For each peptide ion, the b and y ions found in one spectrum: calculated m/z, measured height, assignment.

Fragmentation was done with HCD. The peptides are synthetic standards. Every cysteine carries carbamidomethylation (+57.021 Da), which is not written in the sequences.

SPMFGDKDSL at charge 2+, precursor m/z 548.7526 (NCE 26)
132.102 15 y1
185.092 30 b2
219.134 35 y2
316.133 18 b3
382.176 7 b7^2
456.710 11 y8^2
462.256 5 y4
463.201 14 b4
483.205 6 b9^2
505.237 70 y9^2
577.283 6 y5
634.304 78 y6
781.373 100 y7
878.371 12 b8
912.413 62 y8
965.403 14 b9

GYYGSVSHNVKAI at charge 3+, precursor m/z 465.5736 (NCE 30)
132.102 72 y1
203.139 45 y2
221.092 64 b2
331.234 26 y3
384.722 28 y7^2
434.256 10 y8^2
477.772 18 y9^2
506.283 100 y10^2
544.345 15 y5
587.814 81 y11^2
768.436 24 y7
954.537 8 y9
1011.558 9 y10

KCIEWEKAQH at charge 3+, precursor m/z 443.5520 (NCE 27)
156.077 84 y1
242.137 13 y4^2
284.135 5 y2
289.133 6 b2
306.659 2 y5^2
355.172 31 y3
359.173 2 b5^2
399.698 25 y6^2
402.217 8 b3
464.220 8 y7^2
483.267 47 y4
520.762 25 y8^2
523.260 8 b8^2
531.260 28 b4
587.290 13 b9^2
600.777 100 y9^2
612.310 28 y5
717.339 20 b5
798.389 21 y6
846.381 18 b6
927.432 23 y7
974.476 3 b7

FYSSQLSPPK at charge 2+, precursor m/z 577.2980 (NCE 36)
147.113 5 y1
244.166 23 y2
311.139 8 b2
341.218 100 y3
398.171 1 b3
428.250 19 y4
541.334 4 y5
669.393 2 y6
756.425 7 y7
843.457 33 y8
1006.520 5 y9

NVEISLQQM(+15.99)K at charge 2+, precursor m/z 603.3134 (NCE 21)
147.113 22 y1
214.119 100 b2
343.161 79 b3
422.207 15 y3
456.245 31 b4
496.758 21 y8^2
543.277 8 b5
546.292 30 y9^2
550.265 25 y4
656.361 7 b6
663.349 18 y5
750.381 81 y6
863.466 60 y7
992.508 88 y8
1059.514 8 b9

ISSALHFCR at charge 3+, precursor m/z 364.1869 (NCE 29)
175.119 11 y1
201.123 6 b2
310.142 80 y4^2
335.150 16 y2
359.193 2 b4
366.684 24 y5^2
402.203 18 y6^2
445.719 25 y7^2
482.218 75 y3
489.235 48 y8^2
619.277 100 y4
732.361 30 y5
803.398 18 y6
890.430 2 y7

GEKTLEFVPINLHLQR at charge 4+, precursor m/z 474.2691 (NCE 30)
175.119 5 y1
187.071 2 b2
277.164 4 y4^2
303.178 6 y2
315.166 1 b3
329.674 1 b6^2
330.866 22 y8^3
333.706 3 y5^2
390.727 12 y6^2
403.208 2 b7^2
416.262 12 y3
447.269 10 y7^2
495.796 100 y8^2
529.298 3 b5
545.330 3 y9^2
553.320 22 y4
658.341 15 b6
666.405 12 y5
780.448 40 y6
805.409 29 b7
893.532 9 y7
904.477 5 b8
990.584 4 y8

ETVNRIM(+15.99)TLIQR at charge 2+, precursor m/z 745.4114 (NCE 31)
175.119 100 y1
231.098 8 b2
303.178 15 y2
529.346 16 y4
537.784 8 b9^2
600.310 15 b5
630.393 13 y5
680.890 40 y11^2
777.429 12 y6
890.513 15 y7
961.477 5 b8
1074.561 10 b9
1187.645 15 b10
1315.704 23 b11

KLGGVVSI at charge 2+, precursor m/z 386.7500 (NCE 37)
132.102 100 y1
219.134 73 y2
242.186 4 b2
299.208 24 b3
356.229 8 b4
455.298 45 b5
554.366 9 b6
641.398 2 b7

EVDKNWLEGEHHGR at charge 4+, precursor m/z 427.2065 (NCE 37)
175.119 24 y1
185.103 11 y3^2
229.118 2 b2
231.446 1 y6^3
232.140 55 y2
253.633 45 y4^2
318.154 4 y5^2
346.665 35 y6^2
369.199 100 y3
411.186 22 y7^2
412.195 7 y10^3
467.728 11 y8^2
493.236 1 y12^3
506.258 34 y4
560.768 1 y9^2
586.283 1 b5
617.789 1 y10^2
635.301 5 y5
692.322 27 y6
739.350 1 y12^2
772.362 1 b6
821.365 17 y7
934.449 7 y8
1120.528 1 y9
1234.571 1 y10

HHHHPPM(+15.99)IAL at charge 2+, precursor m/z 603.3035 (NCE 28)
275.125 65 b2
412.184 19 b3
445.696 57 b7^2
502.238 34 b8^2
534.774 21 y9^2
537.756 60 b9^2
549.243 68 b4
657.364 100 y6
931.482 22 y8

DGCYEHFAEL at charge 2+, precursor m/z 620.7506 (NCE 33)
132.102 100 y1
173.056 24 b2
261.145 6 y2
332.182 2 y3
333.086 53 b3
381.629 4 b6^2
455.163 4 b7^2
479.250 2 y4
496.150 2 b4
616.309 17 y5
625.192 7 b5
762.251 47 b6
908.415 13 y7
909.320 36 b7
980.357 38 b8
1068.446 3 y8
1109.399 18 b9